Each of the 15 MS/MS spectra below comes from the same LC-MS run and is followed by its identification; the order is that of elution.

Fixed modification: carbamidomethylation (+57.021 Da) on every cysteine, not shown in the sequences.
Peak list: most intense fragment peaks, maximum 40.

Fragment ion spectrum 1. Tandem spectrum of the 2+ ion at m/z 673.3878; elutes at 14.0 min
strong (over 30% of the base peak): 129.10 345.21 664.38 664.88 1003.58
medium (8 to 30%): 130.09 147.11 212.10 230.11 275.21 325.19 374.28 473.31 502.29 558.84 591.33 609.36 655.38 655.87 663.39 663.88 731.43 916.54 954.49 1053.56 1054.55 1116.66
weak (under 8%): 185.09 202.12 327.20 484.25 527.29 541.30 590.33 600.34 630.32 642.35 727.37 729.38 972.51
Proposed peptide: QTISGKEVEVKK
Match probability: 0.99
PTMs: none
Chemical formula: C58H104N16O20
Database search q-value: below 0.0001
Ion assignments: 664.88 is parent-17(2+); 129.10 is y1-18; 664.38 is parent-18(2+); 1003.58 is y9; 147.11 is y1; 275.21 is y2; 1116.66 is y10; 212.10 is b2-18; 916.54 is y8; 230.11 is b2; 1054.55 is b10-17; 130.09 is y1-17; 374.28 is y3; 591.33 is b11-18(2+); 731.43 is y6; 502.29 is y9(2+); 325.19 is b3-18; 558.84 is y10(2+); 1053.56 is b10-18; 609.36 is y11(2+); 954.49 is b9-18; 202.12 is a2; 600.34 is b11(2+); 972.51 is b9; 527.29 is b10-18(2+); 727.37 is b7-17

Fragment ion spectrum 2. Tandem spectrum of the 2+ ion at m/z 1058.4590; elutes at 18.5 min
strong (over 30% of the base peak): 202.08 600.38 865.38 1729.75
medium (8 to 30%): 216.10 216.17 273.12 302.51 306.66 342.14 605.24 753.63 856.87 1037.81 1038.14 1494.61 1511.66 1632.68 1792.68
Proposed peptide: SNANPPESDNKEEVSQQNE
Match probability: 0.90
PTMs: none
Chemical formula: C83H130N26O39
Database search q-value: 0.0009
Ion assignments: 865.38 is y15(2+); 1729.75 is y15; 202.08 is b2; 273.12 is b3; 1632.68 is y14; 856.87 is y15-17(2+); 1511.66 is b14; 1494.61 is b14-17; 216.10 is int. SQ

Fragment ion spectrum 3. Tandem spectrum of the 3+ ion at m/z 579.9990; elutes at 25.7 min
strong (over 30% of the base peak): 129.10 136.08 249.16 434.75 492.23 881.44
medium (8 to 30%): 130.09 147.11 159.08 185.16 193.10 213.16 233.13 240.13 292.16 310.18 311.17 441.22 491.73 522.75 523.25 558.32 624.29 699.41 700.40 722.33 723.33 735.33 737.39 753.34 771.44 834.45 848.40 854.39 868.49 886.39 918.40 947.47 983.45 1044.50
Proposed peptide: QKLSALTGAPAAAPADKK
Match probability: 0.90
PTMs: none
Chemical formula: C76H132N22O24
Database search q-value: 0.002
Ion assignments: 129.10 is y1-18; 434.75 is y9(2+); 868.49 is y9; 147.11 is y1; 700.40 is y7; 558.32 is y5; 130.09 is y1-17; 240.13 is b2-17; 311.17 is int. APAA

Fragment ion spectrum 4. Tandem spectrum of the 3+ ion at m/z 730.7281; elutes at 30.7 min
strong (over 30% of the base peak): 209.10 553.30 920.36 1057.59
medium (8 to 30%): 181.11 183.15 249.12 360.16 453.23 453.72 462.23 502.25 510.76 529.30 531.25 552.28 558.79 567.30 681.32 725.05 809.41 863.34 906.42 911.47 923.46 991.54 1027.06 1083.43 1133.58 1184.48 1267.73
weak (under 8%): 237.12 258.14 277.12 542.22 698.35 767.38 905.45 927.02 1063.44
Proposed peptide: HAETLEKNPLPTKEAIAAEK
Match probability: 0.90
PTMs: none
Chemical formula: C96H160N26O32
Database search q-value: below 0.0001
Ion assignments: 1057.59 is y10; 209.10 is b2; 567.30 is b10(2+); 558.79 is b10-17(2+); 991.54 is y18(2+); 681.32 is b6; 1267.73 is y12; 529.30 is y10(2+); 502.25 is b9-17(2+); 1027.06 is y19(2+); 510.76 is b9(2+); 462.23 is b8(2+); 181.11 is a2; 923.46 is b8; 453.72 is b8-17(2+); 1133.58 is b10; 809.41 is b7; 725.05 is parent-17(3+); 453.23 is b8-18(2+); 552.28 is b5; 905.45 is b8-18; 258.14 is y2-18; 927.02 is y17(2+)

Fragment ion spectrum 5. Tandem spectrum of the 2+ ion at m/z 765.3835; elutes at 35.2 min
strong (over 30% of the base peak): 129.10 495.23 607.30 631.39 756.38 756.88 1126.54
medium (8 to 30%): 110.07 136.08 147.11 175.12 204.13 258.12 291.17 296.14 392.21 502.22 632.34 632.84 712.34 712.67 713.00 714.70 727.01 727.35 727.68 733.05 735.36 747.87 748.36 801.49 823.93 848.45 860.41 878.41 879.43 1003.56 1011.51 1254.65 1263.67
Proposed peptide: QFKDYLQSQTSGK
Match probability: 0.99
PTMs: none
Chemical formula: C67H104N18O23
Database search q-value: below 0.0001
Ion assignments: 756.88 is parent-17(2+); 129.10 is y1-18; 756.38 is parent-18(2+); 1126.54 is y10; 607.30 is y6; 1011.51 is y9; 735.36 is y7; 848.45 is y8; 291.17 is y3; 1254.65 is y11; 136.08 is imm Y; 147.11 is y1; 392.21 is y4; 258.12 is b2-18; 204.13 is y2

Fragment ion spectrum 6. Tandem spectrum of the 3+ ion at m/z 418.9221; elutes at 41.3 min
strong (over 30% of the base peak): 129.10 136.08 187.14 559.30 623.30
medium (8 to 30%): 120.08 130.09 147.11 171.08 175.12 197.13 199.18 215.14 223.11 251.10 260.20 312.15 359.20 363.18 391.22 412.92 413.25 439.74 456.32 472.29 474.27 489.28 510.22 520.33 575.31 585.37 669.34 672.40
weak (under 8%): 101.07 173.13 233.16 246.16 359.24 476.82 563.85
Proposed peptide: QSSLNRLPVLK
Match probability: 0.99
PTMs: none
Chemical formula: C55H99N17O16
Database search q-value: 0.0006
Ion assignments: 129.10 is y1-18; 147.11 is y1; 130.09 is y1-17; 489.28 is b9-18(2+); 260.20 is y2; 456.32 is y4; 413.25 is parent-18(3+) isotope; 520.33 is y9(2+); 439.74 is b8-18(2+); 412.92 is parent-18(3+); 391.22 is b7-18(2+); 669.34 is b6-17; 476.82 is y8(2+); 101.07 is a1; 563.85 is y10(2+)

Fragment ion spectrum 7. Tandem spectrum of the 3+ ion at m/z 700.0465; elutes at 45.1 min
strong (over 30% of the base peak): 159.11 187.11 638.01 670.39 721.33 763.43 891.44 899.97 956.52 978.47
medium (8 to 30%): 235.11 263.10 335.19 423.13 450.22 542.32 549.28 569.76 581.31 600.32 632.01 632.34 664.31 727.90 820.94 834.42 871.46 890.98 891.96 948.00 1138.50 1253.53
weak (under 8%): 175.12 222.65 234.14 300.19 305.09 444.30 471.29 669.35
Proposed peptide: SVLGTDADQKGSLVAPDRLR
Match probability: 0.99
PTMs: none
Chemical formula: C88H152N28O31
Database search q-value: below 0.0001
Ion assignments: 899.97 is y17(2+); 159.11 is a2; 956.52 is y18(2+); 187.11 is b2; 638.01 is y18(3+); 763.43 is y14(2+); 670.39 is y12(2+); 820.94 is y15(2+); 871.46 is y16(2+); 600.32 is y17(3+); 727.90 is y13(2+); 948.00 is y18-17(2+); 890.98 is y17-18(2+); 542.32 is y10(2+); 175.12 is y1; 444.30 is y3; 300.19 is b3; 222.65 is y3(2+)
Likely interfering peptide: FDCSGLGDVDTSK (2+), giving 234.14 is y2; 263.10 is b2; 335.19 is y3; 423.13 is b3; 450.22 is y4; 549.28 is y5; 664.31 is y6; 721.33 is y7; 834.42 is y8; 891.44 is y9; 978.47 is y10; 1138.50 is y11; 1253.53 is y12

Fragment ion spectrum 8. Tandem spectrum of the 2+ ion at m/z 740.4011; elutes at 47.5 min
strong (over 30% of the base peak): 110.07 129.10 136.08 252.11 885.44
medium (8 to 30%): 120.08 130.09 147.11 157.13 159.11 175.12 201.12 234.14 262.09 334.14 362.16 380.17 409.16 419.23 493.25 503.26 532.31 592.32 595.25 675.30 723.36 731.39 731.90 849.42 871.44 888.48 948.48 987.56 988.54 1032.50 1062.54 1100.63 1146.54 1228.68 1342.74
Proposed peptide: HNQLVQEVLGQSK
Match probability: 0.99
PTMs: none
Chemical formula: C63H106N20O21
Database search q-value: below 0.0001
Ion assignments: 110.07 is imm H; 129.10 is y1-18; 252.11 is b2; 419.23 is y4; 147.11 is y1; 987.56 is y9; 1228.68 is y11; 592.32 is b5; 234.14 is y2; 532.31 is y5; 1100.63 is y10; 380.17 is b3; 130.09 is y1-17; 1342.74 is y12; 493.25 is b4; 948.48 is b8; 888.48 is y8; 849.42 is b7; 362.16 is b3-18; 731.39 is parent-18(2+); 871.44 is y8-17

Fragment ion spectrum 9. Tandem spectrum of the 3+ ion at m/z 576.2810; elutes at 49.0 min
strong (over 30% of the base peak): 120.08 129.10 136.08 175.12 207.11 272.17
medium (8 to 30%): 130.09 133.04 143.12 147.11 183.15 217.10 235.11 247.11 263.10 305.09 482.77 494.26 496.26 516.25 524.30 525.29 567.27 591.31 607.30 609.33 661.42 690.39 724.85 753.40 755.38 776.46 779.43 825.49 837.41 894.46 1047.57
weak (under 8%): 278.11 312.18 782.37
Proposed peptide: FDCSGLGDVDTSKVVK
Match probability: 0.90
PTMs: only the fixed ones
Chemical formula: C73H119N19O27S
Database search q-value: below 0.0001
Ion assignments: 120.08 is imm F; 129.10 is y1-18; 235.11 is a2; 1047.57 is y10; 147.11 is y1; 776.46 is y7; 133.04 is imm C(cam); 263.10 is b2; 130.09 is y1-17; 661.42 is y6; 305.09 is int. CSG

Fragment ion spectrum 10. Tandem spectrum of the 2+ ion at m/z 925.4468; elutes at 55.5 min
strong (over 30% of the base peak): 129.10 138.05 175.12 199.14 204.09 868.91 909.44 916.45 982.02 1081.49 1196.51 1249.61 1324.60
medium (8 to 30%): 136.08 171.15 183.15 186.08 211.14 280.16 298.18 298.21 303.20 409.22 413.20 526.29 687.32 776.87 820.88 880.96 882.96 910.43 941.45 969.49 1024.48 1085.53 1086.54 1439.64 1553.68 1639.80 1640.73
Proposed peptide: LPSLDKDGDSVANEFSR
Match probability: 0.99
PTMs: none
Chemical formula: C78H124N22O30
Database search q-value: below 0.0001
Ion assignments: 868.91 is y16(2+); 1196.51 is y11; 916.45 is parent-18(2+); 909.44 is y8; 175.12 is y1; 1324.60 is y12; 1081.49 is y10; 526.29 is b5; 183.15 is a2; 413.20 is int. PSLD; 941.45 is b9; 1439.64 is y13; 298.18 is b3; 211.14 is b2; 280.16 is b3-18; 409.22 is y3; 1024.48 is y9

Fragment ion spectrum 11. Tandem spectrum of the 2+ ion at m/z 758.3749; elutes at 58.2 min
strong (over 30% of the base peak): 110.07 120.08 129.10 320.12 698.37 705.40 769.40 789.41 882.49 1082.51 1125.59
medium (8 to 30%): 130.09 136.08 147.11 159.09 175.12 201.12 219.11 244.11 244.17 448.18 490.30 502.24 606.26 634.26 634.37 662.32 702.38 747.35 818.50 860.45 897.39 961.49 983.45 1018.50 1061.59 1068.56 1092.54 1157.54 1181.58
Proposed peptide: GDFAGWIAPVHAM(+15.99)K
Match probability: 0.99
PTMs: oxidation on M13
Chemical formula: C70H102N18O18S
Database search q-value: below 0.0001
Ion assignments: 120.08 is imm F; 769.40 is y7; 698.37 is y6; 129.10 is y1-18; 882.49 is y8; 320.12 is b3; 705.40 is y7-64; 110.07 is imm H; 1125.59 is y10; 634.37 is y6-64; 502.24 is y4; 159.09 is imm W; 147.11 is y1; 1061.59 is y10-64; 634.26 is b6; 448.18 is b5; 1068.56 is y9; 747.35 is b7; 244.11 is int. GW; 219.11 is int. FA; 130.09 is y1-17

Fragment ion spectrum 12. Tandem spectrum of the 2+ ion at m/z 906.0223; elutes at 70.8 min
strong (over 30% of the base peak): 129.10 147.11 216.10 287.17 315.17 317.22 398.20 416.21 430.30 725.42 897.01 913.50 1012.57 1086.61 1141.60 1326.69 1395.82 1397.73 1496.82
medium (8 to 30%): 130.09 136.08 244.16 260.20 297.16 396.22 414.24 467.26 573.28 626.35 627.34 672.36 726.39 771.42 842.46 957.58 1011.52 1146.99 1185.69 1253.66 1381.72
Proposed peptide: KGETPLVEQSLAQIGIK
Match probability: 0.90
PTMs: none
Chemical formula: C80H139N21O26
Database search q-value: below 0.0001
Ion assignments: 315.17 is b3; 1395.82 is y13; 129.10 is y1-18; 287.17 is a3; 1086.61 is y10; 317.22 is y3; 398.20 is b4-18; 416.21 is b4; 147.11 is y1; 725.42 is b7; 897.01 is parent-18(2+); 430.30 is y4; 297.16 is b3-18; 1185.69 is y11; 1381.72 is b13; 260.20 is y2; 130.09 is y1-17; 626.35 is b6; 627.34 is b12(2+)
Likely interfering peptide: SAGVVAGQEVAAVVAEEPK (2+), giving 216.10 is b3; 244.16 is y2; 414.24 is b5; 573.28 is y5; 672.36 is y6; 771.42 is y7; 842.46 is y8; 913.50 is y9; 1012.57 is y10; 1141.60 is y11; 1326.69 is y13; 1397.73 is y14

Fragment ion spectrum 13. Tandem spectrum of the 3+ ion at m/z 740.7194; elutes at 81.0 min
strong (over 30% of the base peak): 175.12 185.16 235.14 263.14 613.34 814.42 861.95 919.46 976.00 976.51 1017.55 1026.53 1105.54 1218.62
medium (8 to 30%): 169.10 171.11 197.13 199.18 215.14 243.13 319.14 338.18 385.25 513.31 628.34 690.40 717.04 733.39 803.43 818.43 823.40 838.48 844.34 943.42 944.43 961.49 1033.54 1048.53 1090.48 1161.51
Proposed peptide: APTLDSFVNSFSNRLEAPVR
Match probability: 0.90
PTMs: none
Chemical formula: C98H154N28O31
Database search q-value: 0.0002
Ion assignments: 919.46 is y16(2+); 1026.53 is y18(2+); 976.51 is y17(2+) isotope; 861.95 is y15(2+); 175.12 is y1; 976.00 is y17(2+); 169.10 is b2; 818.43 is y14(2+); 717.04 is y19(3+)
Likely interfering peptide: VYIGSFWDQPLR (2+), giving 263.14 is b2; 385.25 is y3; 513.31 is y4; 628.34 is y5; 814.42 is y6; 961.49 is y7; 1105.54 is y9; 1218.62 is y10

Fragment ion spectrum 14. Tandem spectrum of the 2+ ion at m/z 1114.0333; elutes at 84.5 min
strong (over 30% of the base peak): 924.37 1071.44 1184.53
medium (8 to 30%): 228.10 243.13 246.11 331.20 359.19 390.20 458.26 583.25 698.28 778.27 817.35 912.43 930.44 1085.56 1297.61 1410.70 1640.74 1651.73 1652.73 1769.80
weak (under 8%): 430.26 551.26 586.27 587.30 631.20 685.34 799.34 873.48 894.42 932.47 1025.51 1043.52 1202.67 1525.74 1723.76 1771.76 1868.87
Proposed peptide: STGIVEDDLIIFPEDCEFK
Match probability: 0.99
PTMs: only the fixed ones
Chemical formula: C99H151N21O35S
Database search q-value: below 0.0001
Ion assignments: 924.37 is y7; 1071.44 is y8; 1184.53 is y9; 1297.61 is y10; 359.19 is b4; 331.20 is a4; 583.25 is y4; 228.10 is b3-18; 930.44 is b9; 246.11 is b3; 1769.80 is y14; 817.35 is b8; 1410.70 is y11; 778.27 is int. PEDCEF; 912.43 is b9-18; 698.28 is y5; 1640.74 is y13; 458.26 is b5; 799.34 is b8-18; 1043.52 is b10; 1525.74 is y12; 1868.87 is y15; 1025.51 is b10-18; 587.30 is b6; 430.26 is a5

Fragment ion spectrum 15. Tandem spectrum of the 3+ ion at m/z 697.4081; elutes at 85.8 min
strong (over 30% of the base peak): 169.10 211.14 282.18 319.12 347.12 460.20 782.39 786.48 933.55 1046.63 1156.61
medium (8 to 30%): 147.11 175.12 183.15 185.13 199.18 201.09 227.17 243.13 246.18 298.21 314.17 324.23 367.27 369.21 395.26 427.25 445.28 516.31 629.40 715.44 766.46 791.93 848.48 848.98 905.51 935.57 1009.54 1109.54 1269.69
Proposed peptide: APLILAELLFDQHIAAQVK
Match probability: 0.99
PTMs: none
Chemical formula: C98H160N24O26
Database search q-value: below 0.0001
Ion assignments: 282.18 is b3; 169.10 is b2; 1156.61 is y10; 314.17 is int. LAE; 395.26 is b4; 516.31 is y5; 848.98 is y15(2+) isotope; 427.25 is int. ILAE; 1009.54 is y9; 324.23 is int. PLI; 367.27 is a4; 147.11 is y1; 848.48 is y15(2+); 791.93 is y14(2+); 629.40 is y6; 766.46 is y7; 298.21 is int. ILA; 1269.69 is y11; 445.28 is y4; 246.18 is y2
Likely interfering peptide: CWLFATLNVIR (2+), giving 175.12 is y1; 347.12 is b2; 460.20 is b3; 715.44 is y6; 786.48 is y7; 933.55 is y8; 1046.63 is y9

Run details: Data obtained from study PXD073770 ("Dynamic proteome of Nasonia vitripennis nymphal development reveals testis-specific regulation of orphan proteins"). Source organism: Nasonia vitripennis. Peptides were generated by digestion with trypsin. Spectra were acquired on Q Exactive HF.